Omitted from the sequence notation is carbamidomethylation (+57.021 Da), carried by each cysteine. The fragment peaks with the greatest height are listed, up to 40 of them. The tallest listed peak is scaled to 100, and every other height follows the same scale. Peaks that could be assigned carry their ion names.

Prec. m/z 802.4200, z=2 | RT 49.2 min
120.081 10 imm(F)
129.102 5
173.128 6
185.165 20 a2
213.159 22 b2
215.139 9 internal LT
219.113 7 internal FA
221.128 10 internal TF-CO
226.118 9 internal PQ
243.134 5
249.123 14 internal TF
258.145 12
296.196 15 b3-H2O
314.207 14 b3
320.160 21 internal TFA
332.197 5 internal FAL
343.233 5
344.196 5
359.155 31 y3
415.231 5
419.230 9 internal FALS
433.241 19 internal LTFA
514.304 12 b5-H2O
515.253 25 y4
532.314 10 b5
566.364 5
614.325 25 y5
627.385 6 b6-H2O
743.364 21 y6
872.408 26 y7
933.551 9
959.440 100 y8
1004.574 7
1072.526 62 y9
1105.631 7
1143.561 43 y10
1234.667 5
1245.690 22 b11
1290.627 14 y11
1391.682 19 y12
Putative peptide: VLTFALSEEVRPQD
ID confidence: firm
Modifications: none
Calculated mass: 1602.8253 Da
Mass error: +0.1 ppm
Bond coverage: 10 of 13
From protein: Puromycin-sensitive aminopeptidase (NPEPPS, P55786)
Location: 795-808
Species: Homo sapiens

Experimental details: Sample from Homo sapiens. Fragmentation by HCD.